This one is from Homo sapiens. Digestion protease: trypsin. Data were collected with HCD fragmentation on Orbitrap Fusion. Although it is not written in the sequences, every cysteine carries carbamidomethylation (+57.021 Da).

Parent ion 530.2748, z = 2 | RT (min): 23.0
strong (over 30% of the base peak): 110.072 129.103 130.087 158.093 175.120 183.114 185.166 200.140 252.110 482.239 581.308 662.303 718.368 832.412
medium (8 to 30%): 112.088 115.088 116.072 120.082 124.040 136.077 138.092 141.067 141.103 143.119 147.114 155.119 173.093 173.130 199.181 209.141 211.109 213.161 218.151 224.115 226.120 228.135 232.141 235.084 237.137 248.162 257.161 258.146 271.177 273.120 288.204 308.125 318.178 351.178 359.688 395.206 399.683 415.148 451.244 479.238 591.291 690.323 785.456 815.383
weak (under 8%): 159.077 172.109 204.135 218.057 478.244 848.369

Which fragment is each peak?
175.120 -> y1+, 232.141 -> y2+, 395.206 -> y3+, 482.239 -> y4+, 581.308 -> y5+, 718.368 -> y6+, 359.688 -> y6++, 832.412 -> y7+, 228.135 -> b2+, 479.238 -> b4+, 158.093 -> y1-NH3+, 351.178 -> y6-NH3++, 815.383 -> y7-NH3+, 211.109 -> b2-NH3+, 200.140 -> a2+, 451.244 -> a4+, 209.141 -> int(HV-CO), 224.115 -> int(NH-CO), 237.137 -> int(HV), 252.110 -> int(NH), 308.125 -> int(SYG), 110.072 -> imm H, 112.088 -> imm R-NH3, 136.077 -> imm Y

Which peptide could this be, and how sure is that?
NLNHVSYGR
Conf.: 0.99
Alternatives: n/a